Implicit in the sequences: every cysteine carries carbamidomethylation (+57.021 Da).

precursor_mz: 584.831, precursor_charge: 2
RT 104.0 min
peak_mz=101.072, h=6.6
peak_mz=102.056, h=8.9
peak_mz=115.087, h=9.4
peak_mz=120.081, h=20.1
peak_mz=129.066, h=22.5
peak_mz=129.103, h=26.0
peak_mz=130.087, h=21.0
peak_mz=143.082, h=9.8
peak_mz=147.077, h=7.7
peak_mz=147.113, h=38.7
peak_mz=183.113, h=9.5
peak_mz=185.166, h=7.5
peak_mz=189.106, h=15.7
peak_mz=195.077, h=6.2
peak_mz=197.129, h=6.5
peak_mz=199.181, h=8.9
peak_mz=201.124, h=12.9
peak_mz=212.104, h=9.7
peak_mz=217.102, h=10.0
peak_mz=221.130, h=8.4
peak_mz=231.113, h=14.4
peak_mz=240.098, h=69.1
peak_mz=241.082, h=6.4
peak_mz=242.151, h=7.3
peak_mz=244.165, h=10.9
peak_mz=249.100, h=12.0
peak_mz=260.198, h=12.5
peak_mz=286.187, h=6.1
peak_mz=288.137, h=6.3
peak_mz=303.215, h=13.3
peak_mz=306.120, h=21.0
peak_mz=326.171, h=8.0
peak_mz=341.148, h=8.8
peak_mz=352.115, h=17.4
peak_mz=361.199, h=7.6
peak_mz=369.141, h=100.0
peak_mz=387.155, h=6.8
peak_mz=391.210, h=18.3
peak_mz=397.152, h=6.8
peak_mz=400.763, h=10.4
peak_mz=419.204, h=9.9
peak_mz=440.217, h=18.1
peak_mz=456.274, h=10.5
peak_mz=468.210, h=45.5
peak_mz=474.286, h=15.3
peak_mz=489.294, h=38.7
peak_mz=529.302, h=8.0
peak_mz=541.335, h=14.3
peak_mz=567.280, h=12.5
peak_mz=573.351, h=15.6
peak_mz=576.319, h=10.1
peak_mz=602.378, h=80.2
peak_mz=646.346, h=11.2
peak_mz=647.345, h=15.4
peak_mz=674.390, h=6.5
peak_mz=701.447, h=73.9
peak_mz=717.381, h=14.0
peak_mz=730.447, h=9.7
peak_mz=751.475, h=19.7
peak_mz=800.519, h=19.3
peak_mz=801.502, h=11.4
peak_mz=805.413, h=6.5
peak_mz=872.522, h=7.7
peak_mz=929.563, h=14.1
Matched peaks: 101.072 imm. Q, 102.056 imm. E, 129.103 y1-H2O, 130.087 y1-NH3, 147.113 y1, 212.104 a2, 240.098 b2, 286.187 y2-NH3, 303.215 y2, 341.148 a3, 352.115 b3-NH3, 369.141 b3, 400.763 y6²⁺, 440.217 a4, 456.274 y7-H2O²⁺, 468.210 b4, 489.294 y3, 567.280 b5, 576.319 prec-NH3²⁺, 602.378 y4, 701.447 y5, 800.519 y6, 929.563 y7
Best hit: (pyro)-QQEVVLWRK
Assignment confidence: 0.99
Also possible: none
Elemental formula: C54H85N15O14; Calculated mass: 1167.6400 Da; Share of listed intensity explained: 59%; Protein: Vacuolar protein sorting-associated protein 26B (VPS26B, Q4G0F5); Protein positions: 287-295; Neutral mass: 1167.647 Da; Residues whose order the peaks leave open: Q1-Q2

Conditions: Species: Homo sapiens. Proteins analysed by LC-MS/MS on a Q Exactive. Sample details: method: Q Exactive, LC-MS/MS. Protein cleavage by trypsin. Tandem mass spectra were obtained by HCD.